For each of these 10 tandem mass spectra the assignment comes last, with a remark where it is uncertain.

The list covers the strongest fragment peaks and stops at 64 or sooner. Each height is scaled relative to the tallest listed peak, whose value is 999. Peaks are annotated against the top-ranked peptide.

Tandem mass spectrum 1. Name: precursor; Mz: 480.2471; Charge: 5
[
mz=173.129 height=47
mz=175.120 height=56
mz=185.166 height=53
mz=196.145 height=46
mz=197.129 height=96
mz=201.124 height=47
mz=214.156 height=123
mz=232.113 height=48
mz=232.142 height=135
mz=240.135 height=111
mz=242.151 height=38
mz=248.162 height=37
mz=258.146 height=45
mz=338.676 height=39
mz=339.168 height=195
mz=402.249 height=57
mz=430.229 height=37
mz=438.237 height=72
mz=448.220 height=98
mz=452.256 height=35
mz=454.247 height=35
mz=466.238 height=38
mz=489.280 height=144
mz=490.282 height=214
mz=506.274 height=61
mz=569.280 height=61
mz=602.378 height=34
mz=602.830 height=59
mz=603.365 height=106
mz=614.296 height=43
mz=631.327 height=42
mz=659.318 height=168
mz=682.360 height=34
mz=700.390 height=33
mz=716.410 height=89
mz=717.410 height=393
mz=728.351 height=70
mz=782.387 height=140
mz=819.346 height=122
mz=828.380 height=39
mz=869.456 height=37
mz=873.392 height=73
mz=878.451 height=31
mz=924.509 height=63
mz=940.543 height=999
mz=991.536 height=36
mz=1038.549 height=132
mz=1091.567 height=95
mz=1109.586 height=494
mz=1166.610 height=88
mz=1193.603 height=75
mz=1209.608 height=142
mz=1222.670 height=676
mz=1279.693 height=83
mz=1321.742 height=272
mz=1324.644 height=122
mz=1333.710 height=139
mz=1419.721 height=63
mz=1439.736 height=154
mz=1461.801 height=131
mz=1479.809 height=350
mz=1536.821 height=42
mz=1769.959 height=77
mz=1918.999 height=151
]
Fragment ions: 175.120 = y1 +R | 232.142 = y2 +G | 1038.549 = y9 | 1109.586 = y10 +A | 1222.670 = y11 +L | 1321.742 = y12 +V | 1479.809 = y14 +GT | 448.220 = b3 +(+57.02)-FKD | 659.318 = b5 +PN | 819.346 = b6 +C(+57.02) | 1091.567 = y10-H2O | 602.830 = y11-H2O 2+ | 1461.801 = y14-H2O | 631.327 = a5 | 240.135 = int VGT-H2O | 258.146 = int VGT
Top candidate: (+57.02)-FKDPNC(+57.02)VGTVLASRPHTLDGR
Assignment confidence: toss-up
Not ruled out: FK(+57.02)DPNC(+57.02)VGTVLASRPHTLDGR, long shot
Precursor neutral mass: 2396.199 Da

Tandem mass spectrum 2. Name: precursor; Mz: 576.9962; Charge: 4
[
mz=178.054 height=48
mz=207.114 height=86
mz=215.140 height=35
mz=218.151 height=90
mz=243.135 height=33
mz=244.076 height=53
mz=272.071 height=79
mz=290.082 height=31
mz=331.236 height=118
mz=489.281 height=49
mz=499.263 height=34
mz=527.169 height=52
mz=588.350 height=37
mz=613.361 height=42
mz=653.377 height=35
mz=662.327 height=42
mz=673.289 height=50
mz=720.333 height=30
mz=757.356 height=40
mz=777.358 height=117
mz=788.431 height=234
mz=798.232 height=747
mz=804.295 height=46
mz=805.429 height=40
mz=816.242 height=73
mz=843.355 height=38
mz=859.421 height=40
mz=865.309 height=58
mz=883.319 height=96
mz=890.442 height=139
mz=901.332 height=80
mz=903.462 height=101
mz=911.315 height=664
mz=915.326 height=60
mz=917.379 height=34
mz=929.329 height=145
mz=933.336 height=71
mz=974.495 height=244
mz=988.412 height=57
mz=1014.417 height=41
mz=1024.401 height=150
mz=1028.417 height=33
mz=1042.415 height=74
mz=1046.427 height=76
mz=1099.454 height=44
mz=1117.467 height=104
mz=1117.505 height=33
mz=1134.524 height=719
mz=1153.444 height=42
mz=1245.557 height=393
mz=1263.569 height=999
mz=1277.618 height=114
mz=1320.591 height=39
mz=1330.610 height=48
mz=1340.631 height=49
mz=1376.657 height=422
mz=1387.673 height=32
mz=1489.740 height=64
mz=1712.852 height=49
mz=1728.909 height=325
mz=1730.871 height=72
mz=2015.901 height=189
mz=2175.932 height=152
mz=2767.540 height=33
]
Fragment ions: 218.151 = y2 +AK | 331.236 = y3 +L | 788.431 = y7 | 903.462 = y8 +D | 974.495 = y9 +A | 1134.524 = y10 +C(+57.02) | 1263.569 = y11 +E | 1376.657 = y12 +L | 1489.740 = y13 +L | 2015.901 = y17 | 2175.932 = y18 +C(+57.02) | 290.082 = b2 +EC(+57.02) | 816.242 = b6 | 929.329 = b7 +L | 1042.415 = b8 +L | 1117.505 = y10-NH3 | 1245.557 = y11-H2O | 272.071 = b2-H2O | 798.232 = b6-H2O | 911.315 = b7-H2O | 1024.401 = b8-H2O | 1153.444 = b9-H2O | 901.332 = a7 | 1014.417 = a8 | 215.140 = int LE-CO | 243.135 = int LE | 527.169 = int C(+57.02)H(+57.02)GD
Top candidate: EC(+57.02)C(+57.02)H(+57.02)GDLLEC(+57.02)ADDRADLAK
Assignment confidence: toss-up
Not ruled out: EC(+57.02)C(+57.02)HGD(+57.02)LLEC(+57.02)ADDRADLAK, long shot
Precursor neutral mass: 2303.956 Da

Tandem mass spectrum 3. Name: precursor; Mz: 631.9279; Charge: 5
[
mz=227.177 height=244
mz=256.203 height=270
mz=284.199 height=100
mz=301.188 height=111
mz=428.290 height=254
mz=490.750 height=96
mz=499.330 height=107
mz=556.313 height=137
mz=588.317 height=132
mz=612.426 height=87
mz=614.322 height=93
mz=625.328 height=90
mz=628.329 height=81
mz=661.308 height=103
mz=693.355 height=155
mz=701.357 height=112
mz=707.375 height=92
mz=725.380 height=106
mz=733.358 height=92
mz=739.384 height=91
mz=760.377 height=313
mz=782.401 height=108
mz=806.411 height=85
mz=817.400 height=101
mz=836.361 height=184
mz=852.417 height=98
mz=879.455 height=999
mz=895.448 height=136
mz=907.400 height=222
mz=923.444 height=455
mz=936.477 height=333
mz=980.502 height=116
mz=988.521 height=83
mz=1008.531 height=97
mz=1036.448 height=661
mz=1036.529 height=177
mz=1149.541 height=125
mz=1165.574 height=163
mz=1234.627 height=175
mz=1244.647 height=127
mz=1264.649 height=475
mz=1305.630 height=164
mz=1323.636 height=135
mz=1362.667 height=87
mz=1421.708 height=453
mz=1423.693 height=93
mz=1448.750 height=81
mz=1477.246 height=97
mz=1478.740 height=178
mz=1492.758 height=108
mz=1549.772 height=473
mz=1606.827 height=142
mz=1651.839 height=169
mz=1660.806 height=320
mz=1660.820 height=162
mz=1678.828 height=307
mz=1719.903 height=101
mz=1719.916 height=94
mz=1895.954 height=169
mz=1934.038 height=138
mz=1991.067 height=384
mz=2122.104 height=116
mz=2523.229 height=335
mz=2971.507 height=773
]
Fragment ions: 588.317 = y5 | 725.380 = y6 +H | 782.401 = y7 +G | 879.455 = y8 +P | 980.502 = y9 +T | 490.750 = y9 2+ | 1421.708 = y13 | 1606.827 = y14 +K(+57.02) | 1719.903 = y15 +L | 1934.038 = y17 +TL | 1991.067 = y18 +G | 707.375 = y19 3+ +E | 2971.507 = y26 | 661.308 = b6 | 760.377 = b7 +V | 923.444 = b8 +Y | 1036.529 = b9 +L | 1165.574 = b10 +E | 1323.636 = b12 +GT | 1477.246 = y26-H2O 2+ | 1305.630 = b12-H2O | 895.448 = a8 | 1008.531 = a9 | 628.329 = precursor-H2O 5+ | 227.177 = int LL
Top candidate: ALSDHHVYLEGTLLK(+57.02)PNMVTPGHAC(+57.02)PIK
Assignment confidence: likely
Not ruled out: ALSDHHVYLEGTLLKPNM(+57.02)VTPGHAC(+57.02)PIK, long shot
Precursor neutral mass: 3154.603 Da

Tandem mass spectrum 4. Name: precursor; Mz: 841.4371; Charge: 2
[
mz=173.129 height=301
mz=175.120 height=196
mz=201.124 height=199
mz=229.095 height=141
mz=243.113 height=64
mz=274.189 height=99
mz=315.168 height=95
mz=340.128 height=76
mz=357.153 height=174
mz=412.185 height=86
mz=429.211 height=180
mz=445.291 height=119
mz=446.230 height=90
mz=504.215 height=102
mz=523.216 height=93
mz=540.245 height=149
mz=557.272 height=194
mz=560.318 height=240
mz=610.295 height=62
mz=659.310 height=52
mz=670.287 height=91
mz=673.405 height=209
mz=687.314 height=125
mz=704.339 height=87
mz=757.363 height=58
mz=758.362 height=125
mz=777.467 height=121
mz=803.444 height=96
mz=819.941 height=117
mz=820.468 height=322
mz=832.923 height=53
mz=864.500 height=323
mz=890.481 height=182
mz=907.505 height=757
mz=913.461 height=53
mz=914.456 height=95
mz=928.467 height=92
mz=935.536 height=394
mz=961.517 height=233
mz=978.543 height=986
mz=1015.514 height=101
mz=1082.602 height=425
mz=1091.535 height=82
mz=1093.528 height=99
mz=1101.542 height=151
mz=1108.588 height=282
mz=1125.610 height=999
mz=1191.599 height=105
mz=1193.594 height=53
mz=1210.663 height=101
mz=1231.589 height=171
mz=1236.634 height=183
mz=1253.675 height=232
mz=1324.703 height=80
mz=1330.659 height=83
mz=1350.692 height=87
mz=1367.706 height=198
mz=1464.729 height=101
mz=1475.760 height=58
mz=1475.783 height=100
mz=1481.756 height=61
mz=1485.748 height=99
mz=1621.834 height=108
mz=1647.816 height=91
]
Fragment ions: 175.120 = y1 +R | 274.189 = y2 +V | 445.291 = y3 +K(+43.01) | 560.318 = y4 +D | 673.405 = y5 +I | 820.468 = y6 +F | 907.505 = y7 +S | 978.543 = y8 +A | 1125.610 = y9 +F | 1253.675 = y10 +Q | 1367.706 = y11 +N | 1481.756 = y12 +N | 201.124 = b2 +SL | 315.168 = b3 +N | 429.211 = b4 +N | 557.272 = b5 +Q | 704.339 = b6 +F | 803.444 = y6-NH3 | 890.481 = y7-NH3 | 961.517 = y8-NH3 | 1108.588 = y9-NH3 | 1236.634 = y10-NH3 | 1350.692 = y11-NH3 | 1464.729 = y12-NH3 | 412.185 = b4-NH3 | 540.245 = b5-NH3 | 687.314 = b6-NH3 | 757.363 = b7-H2O | 173.129 = a2 | 832.923 = precursor-NH3 2+ | 229.095 = int NN | 357.153 = int NNQ
Top candidate: SLNNQFASFIDK(+43.01)VR
Assignment confidence: very likely
Not ruled out: none close
Precursor neutral mass: 1680.860 Da
Order taken from the database: S1-L2

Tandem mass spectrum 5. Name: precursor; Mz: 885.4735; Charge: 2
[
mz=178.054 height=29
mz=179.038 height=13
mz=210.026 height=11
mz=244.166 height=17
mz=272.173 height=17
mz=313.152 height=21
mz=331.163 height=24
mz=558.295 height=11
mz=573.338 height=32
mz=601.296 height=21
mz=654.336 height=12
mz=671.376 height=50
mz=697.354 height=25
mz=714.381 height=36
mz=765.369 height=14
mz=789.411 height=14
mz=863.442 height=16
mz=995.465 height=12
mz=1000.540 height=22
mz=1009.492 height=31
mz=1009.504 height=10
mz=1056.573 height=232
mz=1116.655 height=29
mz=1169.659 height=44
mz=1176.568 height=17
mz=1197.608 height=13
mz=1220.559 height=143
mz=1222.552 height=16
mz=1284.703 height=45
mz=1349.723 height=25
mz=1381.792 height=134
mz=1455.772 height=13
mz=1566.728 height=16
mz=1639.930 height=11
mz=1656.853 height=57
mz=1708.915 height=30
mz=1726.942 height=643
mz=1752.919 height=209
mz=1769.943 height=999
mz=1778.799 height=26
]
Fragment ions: 272.173 = y2 +PR | 573.338 = y5 +TTV | 789.411 = y7 +TD | 1056.573 = y10 +PGL | 1169.659 = y11 +I | 601.296 = b5 | 714.381 = b6 +I | 1197.608 = b11 | 697.354 = b6-NH3 | 1769.943 = precursor
Top candidate: K(+43.01)GEKDIPGLTDTTVPR
Assignment confidence: long shot
Not ruled out: KGEK(+43.01)DIPGLTDTTVPR, long shot
Precursor neutral mass: 1768.932 Da

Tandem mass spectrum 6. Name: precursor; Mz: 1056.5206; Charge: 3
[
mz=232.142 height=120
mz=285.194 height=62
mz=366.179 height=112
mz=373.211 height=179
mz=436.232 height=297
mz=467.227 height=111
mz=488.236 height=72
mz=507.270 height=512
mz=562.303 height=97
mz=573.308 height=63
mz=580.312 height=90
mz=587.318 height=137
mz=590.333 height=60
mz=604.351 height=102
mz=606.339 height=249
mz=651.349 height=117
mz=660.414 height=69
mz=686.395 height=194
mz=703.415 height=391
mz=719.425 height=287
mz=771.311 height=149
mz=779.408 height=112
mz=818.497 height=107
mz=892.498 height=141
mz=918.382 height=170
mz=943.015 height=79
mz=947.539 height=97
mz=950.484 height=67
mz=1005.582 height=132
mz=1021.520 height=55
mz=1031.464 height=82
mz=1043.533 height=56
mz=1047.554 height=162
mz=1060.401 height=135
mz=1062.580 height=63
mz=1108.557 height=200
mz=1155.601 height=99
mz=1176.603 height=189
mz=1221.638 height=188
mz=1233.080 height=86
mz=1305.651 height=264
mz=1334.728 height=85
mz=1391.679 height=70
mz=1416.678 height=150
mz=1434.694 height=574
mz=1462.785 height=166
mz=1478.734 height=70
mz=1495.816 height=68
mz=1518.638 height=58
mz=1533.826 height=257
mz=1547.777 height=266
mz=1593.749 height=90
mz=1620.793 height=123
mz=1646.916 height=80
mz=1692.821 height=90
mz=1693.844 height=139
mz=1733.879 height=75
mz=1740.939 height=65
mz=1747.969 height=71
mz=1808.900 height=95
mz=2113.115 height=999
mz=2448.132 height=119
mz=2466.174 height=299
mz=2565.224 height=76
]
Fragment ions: 232.142 = y2 +GR | 436.232 = y4 +GF | 507.270 = y5 +A | 606.339 = y6 +V | 719.425 = y7 +L | 818.497 = y8 +V | 947.539 = y9 +E | 1176.603 = y11 +ND | 1305.651 = y12 +E | 1434.694 = y13 +E | 1547.777 = y14 +I | 1808.900 = y16 +NF | 1233.080 = y22 2+ | 1391.679 = y25 2+ +AFV | 285.194 = b2 +K(+43.01)I | 604.351 = b5 +TAF | 703.415 = b6 +V | 1620.793 = b14 | 1733.879 = b15 +I | 1416.678 = y13-H2O | 2448.132 = y22-NH3 | 587.318 = b5-NH3 | 686.395 = b6-NH3
Top candidate: K(+43.01)ITAFVPNDGC(+57.02)LNFIEENDEVLVAGFGR
Assignment confidence: toss-up
Not ruled out: (+43.01)-KITAFVPNDGC(+57.02)LNFIEENDEVLVAGFGR, toss-up
Precursor neutral mass: 3166.540 Da

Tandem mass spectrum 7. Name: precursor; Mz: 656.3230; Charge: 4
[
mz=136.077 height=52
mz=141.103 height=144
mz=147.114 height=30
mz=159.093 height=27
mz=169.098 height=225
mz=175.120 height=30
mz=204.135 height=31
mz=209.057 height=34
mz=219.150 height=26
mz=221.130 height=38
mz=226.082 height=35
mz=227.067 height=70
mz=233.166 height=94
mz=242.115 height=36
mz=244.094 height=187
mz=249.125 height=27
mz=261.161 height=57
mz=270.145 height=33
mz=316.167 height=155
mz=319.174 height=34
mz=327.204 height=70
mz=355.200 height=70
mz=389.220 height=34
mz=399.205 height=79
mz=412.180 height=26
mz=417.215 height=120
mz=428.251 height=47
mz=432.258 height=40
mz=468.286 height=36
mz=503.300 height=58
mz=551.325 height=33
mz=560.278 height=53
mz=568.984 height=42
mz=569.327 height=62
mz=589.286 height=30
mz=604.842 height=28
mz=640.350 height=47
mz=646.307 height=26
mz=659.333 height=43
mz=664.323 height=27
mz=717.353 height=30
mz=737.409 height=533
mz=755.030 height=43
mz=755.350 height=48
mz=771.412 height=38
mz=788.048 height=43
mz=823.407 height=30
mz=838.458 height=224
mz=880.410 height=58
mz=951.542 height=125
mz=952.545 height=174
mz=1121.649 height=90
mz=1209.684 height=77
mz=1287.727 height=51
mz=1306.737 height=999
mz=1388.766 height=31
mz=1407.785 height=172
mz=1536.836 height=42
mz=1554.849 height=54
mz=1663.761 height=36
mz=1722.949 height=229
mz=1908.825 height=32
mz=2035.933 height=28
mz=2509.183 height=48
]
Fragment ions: 147.114 = y1 +K | 717.353 = y10 2+ | 1663.761 = y12 +TE | 2035.933 = y15 +KED | 755.030 = y18 3+ +GGI | 788.048 = y19 3+ +V | 2509.183 = y20 +F | 261.161 = b2 +IF | 233.166 = a2 | 136.077 = imm(Y)
Top candidate: IFVGGIKEDTEEYNLRDYFE(+57.02)K
Assignment confidence: long shot
Not ruled out: IFVGGIKEDTEE(+57.02)YNLRDYFEK, long shot; IFVGGIKEDTEEYNLRDYFEK(+57.02), long shot; IFVGGIKEDTEEYNLRD(+57.02)YFEK, long shot
Precursor neutral mass: 2621.263 Da

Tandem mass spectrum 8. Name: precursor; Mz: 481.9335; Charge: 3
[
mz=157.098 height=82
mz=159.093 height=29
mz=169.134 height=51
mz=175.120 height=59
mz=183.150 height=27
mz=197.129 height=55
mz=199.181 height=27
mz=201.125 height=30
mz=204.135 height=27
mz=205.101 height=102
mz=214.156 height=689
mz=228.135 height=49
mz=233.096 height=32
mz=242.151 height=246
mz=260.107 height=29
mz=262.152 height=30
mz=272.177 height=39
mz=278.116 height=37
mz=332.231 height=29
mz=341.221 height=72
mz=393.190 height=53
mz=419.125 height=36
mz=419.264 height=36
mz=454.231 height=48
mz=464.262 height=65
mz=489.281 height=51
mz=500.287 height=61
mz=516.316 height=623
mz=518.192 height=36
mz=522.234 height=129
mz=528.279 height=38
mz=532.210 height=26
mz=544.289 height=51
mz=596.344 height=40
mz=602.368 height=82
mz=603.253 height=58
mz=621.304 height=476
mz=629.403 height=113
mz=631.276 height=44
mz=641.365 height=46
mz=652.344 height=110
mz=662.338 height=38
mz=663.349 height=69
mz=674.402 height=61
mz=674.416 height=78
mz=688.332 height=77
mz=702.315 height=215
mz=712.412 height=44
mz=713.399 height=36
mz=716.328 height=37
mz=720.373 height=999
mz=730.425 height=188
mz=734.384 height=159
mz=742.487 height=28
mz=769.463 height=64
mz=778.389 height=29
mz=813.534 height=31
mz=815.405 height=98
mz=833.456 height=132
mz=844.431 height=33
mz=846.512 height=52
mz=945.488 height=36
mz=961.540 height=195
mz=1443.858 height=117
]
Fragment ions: 332.231 = y2 +K(+57.02)K | 419.264 = y3 +S | 516.316 = y4 +P | 629.403 = y5 +I | 742.487 = y6 +I | 813.534 = y7 +A | 260.107 = b2 +VC(+57.02) | 518.192 = b4 +EE | 631.276 = b5 +I | 702.315 = b6 +A | 815.405 = b7 +I
Top candidate: VC(+57.02)EEIAIIPSK(+57.02)K
Assignment confidence: toss-up
Not ruled out: VC(+57.02)EEIAIIPSKK(+57.02), long shot
Precursor neutral mass: 1442.779 Da

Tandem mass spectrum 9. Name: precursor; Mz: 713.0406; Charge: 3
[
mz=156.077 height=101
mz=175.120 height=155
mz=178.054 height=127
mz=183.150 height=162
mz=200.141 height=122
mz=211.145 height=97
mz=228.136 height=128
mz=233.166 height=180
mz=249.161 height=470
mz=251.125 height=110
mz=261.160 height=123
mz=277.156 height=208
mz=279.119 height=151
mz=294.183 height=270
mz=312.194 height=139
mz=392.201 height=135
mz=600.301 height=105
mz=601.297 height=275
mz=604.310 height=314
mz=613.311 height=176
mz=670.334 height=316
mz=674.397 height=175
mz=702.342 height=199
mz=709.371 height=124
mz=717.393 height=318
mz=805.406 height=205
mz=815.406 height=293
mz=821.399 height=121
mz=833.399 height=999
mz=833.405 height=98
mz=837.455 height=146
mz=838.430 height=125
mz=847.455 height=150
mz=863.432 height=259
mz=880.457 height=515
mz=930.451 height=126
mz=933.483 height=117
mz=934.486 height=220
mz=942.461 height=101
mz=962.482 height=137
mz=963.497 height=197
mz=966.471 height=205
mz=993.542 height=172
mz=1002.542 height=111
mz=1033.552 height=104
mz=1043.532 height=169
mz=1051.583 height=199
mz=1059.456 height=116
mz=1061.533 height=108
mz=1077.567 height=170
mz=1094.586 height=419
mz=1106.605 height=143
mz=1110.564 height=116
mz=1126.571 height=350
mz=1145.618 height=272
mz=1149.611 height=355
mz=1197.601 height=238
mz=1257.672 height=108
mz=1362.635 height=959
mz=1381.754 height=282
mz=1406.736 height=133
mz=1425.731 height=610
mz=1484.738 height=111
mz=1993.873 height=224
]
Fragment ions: 175.120 = y1 +R | 604.310 = y4 +EK(+43.01)E | 717.393 = y5 +L | 880.457 = y6 +Y | 993.542 = y7 +L | 1094.586 = y8 +T | 613.311 = b5 | 670.334 = b6 +G | 833.399 = b7 +Y | 930.451 = b8 +P | 1043.532 = b9 +I | 1257.672 = b11 +TL | 863.432 = y6-NH3 | 1077.567 = y8-NH3 | 1126.571 = b10-H2O | 805.406 = a7 | 294.183 = int PIT-H2O | 312.194 = int PIT
Top candidate: HSQFIGYPITLYLEK(+43.01)ER
Assignment confidence: toss-up
Not ruled out: HSQFLGYPITLYLEK(+43.01)ER, toss-up
Precursor neutral mass: 2136.100 Da

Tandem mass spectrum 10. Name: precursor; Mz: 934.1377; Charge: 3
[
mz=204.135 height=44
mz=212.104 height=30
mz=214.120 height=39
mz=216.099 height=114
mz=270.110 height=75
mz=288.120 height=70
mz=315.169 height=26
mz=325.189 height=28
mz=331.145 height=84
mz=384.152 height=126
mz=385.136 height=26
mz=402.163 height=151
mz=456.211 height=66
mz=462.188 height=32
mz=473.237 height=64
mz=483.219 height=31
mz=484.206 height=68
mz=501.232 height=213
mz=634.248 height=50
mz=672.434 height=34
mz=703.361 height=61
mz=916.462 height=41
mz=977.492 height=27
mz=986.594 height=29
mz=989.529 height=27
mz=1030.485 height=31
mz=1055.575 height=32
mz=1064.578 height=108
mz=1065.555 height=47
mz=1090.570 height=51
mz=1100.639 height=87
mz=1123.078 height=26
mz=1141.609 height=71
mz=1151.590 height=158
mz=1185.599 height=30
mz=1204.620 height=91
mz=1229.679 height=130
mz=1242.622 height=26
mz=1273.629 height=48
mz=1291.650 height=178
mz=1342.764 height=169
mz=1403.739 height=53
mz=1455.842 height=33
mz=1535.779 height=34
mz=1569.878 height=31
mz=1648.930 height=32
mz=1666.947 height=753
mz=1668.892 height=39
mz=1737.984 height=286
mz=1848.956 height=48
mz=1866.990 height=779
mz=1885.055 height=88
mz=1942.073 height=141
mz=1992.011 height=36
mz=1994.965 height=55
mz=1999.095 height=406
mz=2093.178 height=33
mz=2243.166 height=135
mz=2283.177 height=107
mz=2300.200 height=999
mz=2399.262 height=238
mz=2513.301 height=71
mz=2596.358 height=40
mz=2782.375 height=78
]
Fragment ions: no assignments
Top candidate: none found
Precursor neutral mass: 2799.391 Da

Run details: Species: Homo sapiens. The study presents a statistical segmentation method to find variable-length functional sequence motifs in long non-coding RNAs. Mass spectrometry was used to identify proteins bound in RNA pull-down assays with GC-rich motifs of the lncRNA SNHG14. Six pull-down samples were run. Peptides were produced with trypsin as the protease. Instrument | Orbitrap Exploris 480. Fragment m/z values are singly charged equivalents where a charge could be assigned, and as recorded otherwise.